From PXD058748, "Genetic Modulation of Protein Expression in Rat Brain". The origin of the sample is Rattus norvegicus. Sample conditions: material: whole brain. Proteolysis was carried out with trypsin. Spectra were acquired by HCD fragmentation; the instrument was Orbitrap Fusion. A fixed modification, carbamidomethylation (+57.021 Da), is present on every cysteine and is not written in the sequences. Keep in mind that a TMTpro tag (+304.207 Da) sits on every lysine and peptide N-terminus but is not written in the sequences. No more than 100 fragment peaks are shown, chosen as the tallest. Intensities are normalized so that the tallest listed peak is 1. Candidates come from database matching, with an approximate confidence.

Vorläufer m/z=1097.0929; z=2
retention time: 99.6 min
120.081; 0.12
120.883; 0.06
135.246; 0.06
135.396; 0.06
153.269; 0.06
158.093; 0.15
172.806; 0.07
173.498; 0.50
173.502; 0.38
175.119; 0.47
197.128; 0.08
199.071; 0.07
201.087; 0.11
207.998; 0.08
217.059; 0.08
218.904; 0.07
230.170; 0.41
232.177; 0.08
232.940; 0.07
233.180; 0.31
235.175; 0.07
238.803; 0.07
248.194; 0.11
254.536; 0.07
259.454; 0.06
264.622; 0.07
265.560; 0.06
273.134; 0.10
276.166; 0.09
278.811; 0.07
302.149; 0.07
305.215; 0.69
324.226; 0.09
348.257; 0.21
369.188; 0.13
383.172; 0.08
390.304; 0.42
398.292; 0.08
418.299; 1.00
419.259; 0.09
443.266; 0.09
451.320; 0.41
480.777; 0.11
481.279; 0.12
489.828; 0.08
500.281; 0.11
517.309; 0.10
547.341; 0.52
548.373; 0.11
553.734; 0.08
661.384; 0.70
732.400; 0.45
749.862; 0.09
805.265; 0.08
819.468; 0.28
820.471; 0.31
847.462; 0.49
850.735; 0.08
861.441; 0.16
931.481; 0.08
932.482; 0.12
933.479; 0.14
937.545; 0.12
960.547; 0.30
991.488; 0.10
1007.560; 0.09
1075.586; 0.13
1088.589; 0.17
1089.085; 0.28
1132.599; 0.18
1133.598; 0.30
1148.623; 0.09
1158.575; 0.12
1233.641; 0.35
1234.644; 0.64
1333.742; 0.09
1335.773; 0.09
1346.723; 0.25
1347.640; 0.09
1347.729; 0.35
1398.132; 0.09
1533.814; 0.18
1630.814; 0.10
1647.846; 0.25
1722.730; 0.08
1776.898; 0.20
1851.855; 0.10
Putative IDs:
1) LENWITSLAESQLQTR, 99%
PTMs: only the fixed ones | Theoretical neutral mass: 2192.1762 Da | Intensity explained: 47% | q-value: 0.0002 | From protein: Signal transducer and activator of transcription 3 (Stat3, P52631) | Residues: 263-278 | Species: Rattus norvegicus | Precursor neutral mass: 2192.171 Da | Residues the ladder does not order: S11-Q12, L13-Q14
Labelled peaks: 158.09 y1-NH3, 175.12 y1, 276.17 y2, 305.22 whole tag, 390.30 a1, 418.30 b1, 500.28 y4-NH3, 517.31 y4, 547.34 b2, 661.38 b3, 732.40 y6, 819.47 a4, 847.46 b4, 861.44 y7, 932.48 y8, 960.55 b5, 1088.59 precursor-NH3(2+), 1089.09 precursor-NH3(2+) 13C, 1132.60 y10, 1148.62 b7, 1233.64 y11, 1346.72 y12, 1347.73 y12 13C